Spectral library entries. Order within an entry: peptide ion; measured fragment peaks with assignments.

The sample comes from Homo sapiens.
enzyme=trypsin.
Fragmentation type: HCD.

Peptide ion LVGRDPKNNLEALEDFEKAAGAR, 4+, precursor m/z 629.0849
1206.600, 4 y11 / 1093.521, 7 y10 / 1085.489, 4 / 1072.599, 4 / 1014.467, 9 / 999.568, 4 / 964.487, 9 y9 / 959.505, 6
957.542, 4 / 928.625, 12 / 849.457, 8 y8 / 830.470, 7 / 799.500, 5 / 757.406, 4 / 728.501, 5 / 716.873, 3
702.395, 8 y7 / 686.414, 4 / 645.909, 7 / 639.321, 5 y12++ / 619.837, 4 / 603.807, 4 y11++ / 573.345, 15 y6 / 557.379, 4
554.304, 4 / 553.346, 8 / 541.310, 35 b5 / 507.290, 5 / 469.325, 7 / 445.253, 21 y5 / 428.225, 4 y5-NH3 / 426.278, 4 b4
425.231, 4 y8++ / 414.272, 10 / 374.214, 12 y4 / 365.218, 4 / 314.171, 4 int. LEA / 311.171, 4 b6-NH3++ / 303.177, 7 y3 / 288.203, 7
287.175, 4 y6++ / 268.166, 4 / 261.157, 4 / 243.133, 8 / 242.150, 5 / 240.134, 10 / 240.097, 4 / 233.165, 4
229.094, 5 / 228.134, 5 / 226.118, 5 / 216.098, 8 / 215.139, 10 / 213.160, 4 b2 / 212.102, 4 / 211.145, 4
204.135, 9 / 201.123, 16 / 201.087, 10 / 200.140, 8 / 199.181, 6 / 199.108, 4 / 198.087, 5 / 197.128, 4
188.103, 5 / 187.144, 7 / 187.071, 4 / 186.124, 4 / 186.087, 8 / 185.165, 17 a2 / 185.129, 11 / 183.149, 10
183.076, 4 / 175.119, 25 y1 / 173.129, 8 / 173.092, 5 / 171.113, 4 / 171.077, 7 / 169.097, 6 / 159.092, 19
159.077, 5 / 157.134, 24 / 155.082, 11 / 147.113, 11 / 143.118, 8 / 143.082, 6 / 141.102, 6 / 136.076, 21
131.082, 7 / 130.087, 9 / 130.065, 11 / 129.103, 100 / 129.066, 6 / 127.087, 10 / 120.081, 42 F immonium / 116.071, 5
115.087, 7 / 110.072, 17 / 102.055, 13 E immonium / 101.072, 10
Probability correct: 99%

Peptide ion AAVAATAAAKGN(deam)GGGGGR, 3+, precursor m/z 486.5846
1074.528, 4 y13 / 973.476, 13 y12 / 902.440, 23 y11 / 831.407, 41 y10 / 779.352, 2 / 760.368, 50 y9 / 758.384, 3 / 756.324, 11
743.357, 2 / 739.347, 3 / 738.345, 3 / 730.384, 10 / 725.321, 8 / 692.329, 3 / 675.341, 4 / 674.343, 3
667.314, 4 / 658.340, 16 y16++ / 651.340, 3 / 640.263, 3 / 632.275, 100 y8 / 617.346, 4 / 614.263, 3 / 608.804, 61 y15++
599.799, 16 y15-H2O++ / 576.271, 2 / 575.260, 10 y7 / 573.286, 50 y14++ / 564.280, 9 y14-H2O++ / 546.310, 8 / 537.768, 28 y13++ / 528.763, 4 y13-H2O++
481.256, 4 / 480.920, 3 / 474.921, 3 / 469.742, 2 / 467.256, 2 b6-H2O / 460.225, 55 y6 / 451.726, 22 y11++ / 439.229, 7 y16+++
422.237, 2 / 416.209, 15 y10++ / 414.237, 3 / 396.227, 4 / 391.194, 2 / 386.203, 18 / 380.690, 11 y9++ / 377.702, 4
369.188, 2 / 368.192, 14 / 359.612, 2 / 358.207, 3 / 354.143, 3 / 341.184, 4 / 340.196, 2 / 339.203, 3
325.187, 3 / 315.165, 16 int. AATA / 313.188, 9 b4 / 297.155, 15 / 285.192, 3 a4 / 285.157, 9 / 270.146, 4 / 269.162, 3
268.166, 3 / 244.129, 28 int. AAT / 242.150, 45 b3 / 240.134, 4 / 232.076, 8 / 226.118, 19 int. AAT-H2O / 221.130, 3 / 219.150, 2
216.134, 4 / 214.119, 11 int. AAA / 209.104, 3 / 201.123, 2 / 200.140, 12 int. AK / 199.108, 3 / 197.128, 23 / 186.124, 2 int. KG
176.107, 4 / 175.119, 27 y1 / 173.092, 13 int. AT / 171.113, 29 int. AV / 169.097, 11 / 155.082, 8 int. AT-H2O / 147.113, 8 / 145.097, 4 int. AT-CO
143.118, 23 int. AV-CO / 143.081, 50 b2 / 136.076, 7 / 130.086, 8 / 129.102, 79 / 120.081, 11 / 115.094, 3 / 115.087, 41 a2
112.087, 4 R-NH3 immonium / 110.072, 17 / 102.055, 3 / 101.071, 8
Probability correct: 99%

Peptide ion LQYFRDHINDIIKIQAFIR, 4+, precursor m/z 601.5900
1174.543, 4 / 1061.476, 21 / 988.627, 25 y8 / 960.466, 12 b7 / 942.463, 3 b7-H2O / 932.467, 8 / 905.436, 3 / 898.413, 8
875.547, 42 y7 / 858.517, 7 y7-NH3 / 847.381, 3 / 832.420, 3 / 830.350, 4 / 823.410, 9 b6 / 747.452, 59 y6 / 719.330, 13
717.348, 7 / 708.350, 7 b11++ / 706.325, 3 / 694.367, 3 / 691.323, 3 / 665.892, 3 y11++ / 651.816, 41 b10++ / 643.804, 4 b10-NH3++ iso1
643.305, 4 b10-NH3++ / 642.814, 4 b10-H2O++ / 634.371, 48 y5 / 617.343, 11 y5-NH3 / 595.271, 10 / 587.784, 8 / 586.759, 21 / 586.269, 7
573.786, 8 / 537.280, 3 b8++ / 531.244, 34 / 506.308, 31 y4 / 480.738, 8 b7++ / 476.286, 5 / 474.231, 3 / 466.742, 17
449.713, 4 / 438.276, 3 y7++ / 435.273, 8 y3 / 401.683, 9 / 347.171, 4 int. QAF / 343.162, 14 int. IND / 313.188, 3 int. IQA / 288.204, 15 y2
283.142, 3 / 271.177, 9 y2-NH3 / 242.187, 10 int. IK / 242.151, 25 b2 / 233.165, 10 / 230.077, 13 int. ND / 229.118, 7 int. DI / 228.135, 8 int. IN
225.124, 10 b2-NH3 / 223.156, 4 / 219.113, 3 int. AF / 215.139, 9 / 211.145, 7 / 208.097, 7 / 201.124, 12 int. DI-CO / 200.140, 4 int. IN-CO
199.181, 8 / 197.166, 3 / 195.113, 4 / 191.118, 4 int. AF-CO / 187.144, 13 / 185.164, 4 / 183.150, 7 / 183.113, 4
177.103, 3 / 175.119, 39 y1 / 173.129, 7 / 169.097, 3 / 159.092, 7 / 159.077, 3 / 158.092, 4 y1-NH3 / 157.134, 7
156.113, 3 / 155.119, 3 / 155.082, 3 / 147.113, 9 / 143.118, 11 / 141.103, 4 / 136.076, 38 Y immonium / 133.086, 3
131.118, 41 / 130.086, 8 / 130.066, 3 / 129.103, 100 / 120.090, 3 / 120.081, 77 F immonium / 116.071, 3 / 115.087, 4
112.076, 7 / 110.072, 40 H immonium / 102.056, 12 / 101.071, 12 Q immonium
Probability correct: 99%